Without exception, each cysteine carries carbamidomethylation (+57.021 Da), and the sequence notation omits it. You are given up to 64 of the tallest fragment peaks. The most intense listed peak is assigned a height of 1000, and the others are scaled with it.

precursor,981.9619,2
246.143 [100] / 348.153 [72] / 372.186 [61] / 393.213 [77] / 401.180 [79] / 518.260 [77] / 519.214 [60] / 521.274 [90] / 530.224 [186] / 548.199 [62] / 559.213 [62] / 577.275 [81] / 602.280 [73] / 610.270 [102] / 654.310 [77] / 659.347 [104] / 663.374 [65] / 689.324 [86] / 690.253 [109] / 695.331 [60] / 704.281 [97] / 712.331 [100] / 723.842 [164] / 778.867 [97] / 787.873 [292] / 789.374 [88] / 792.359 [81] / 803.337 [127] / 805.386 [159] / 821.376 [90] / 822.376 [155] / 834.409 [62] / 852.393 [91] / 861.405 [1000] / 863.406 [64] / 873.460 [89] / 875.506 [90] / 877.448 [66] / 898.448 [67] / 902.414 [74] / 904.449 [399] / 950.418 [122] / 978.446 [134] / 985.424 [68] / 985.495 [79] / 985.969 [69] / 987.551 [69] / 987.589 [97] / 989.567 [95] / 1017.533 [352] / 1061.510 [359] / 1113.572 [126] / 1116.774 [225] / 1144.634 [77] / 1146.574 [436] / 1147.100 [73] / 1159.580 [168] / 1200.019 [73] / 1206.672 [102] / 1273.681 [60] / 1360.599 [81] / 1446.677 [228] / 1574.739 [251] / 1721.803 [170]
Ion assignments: 602.280 [y4], 861.405 [y7], 1061.510 [y9], 1273.681 [y11], 401.180 [b4], 530.224 [b5], 690.253 [b6], 803.337 [b7], 902.414 [b8], 348.153 [internal AFE]
Sequence: [-17.0265]-QAAFECLVSIASTYYEK [90%]
Precursor mass error: +0.6 ppm
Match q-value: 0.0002
From protein: Importin subunit beta-1 (KPNB1, Q9FJD4)
Organism: Arabidopsis thaliana
Neutral mass: 1961.909 Da

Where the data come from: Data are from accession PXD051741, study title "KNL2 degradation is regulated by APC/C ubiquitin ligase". Sample organism: Arabidopsis thaliana. Experimental condition: extract: IgG bead affinity purification, in-gel tryptic digest. enzyme=trypsin. Recorded on maXis.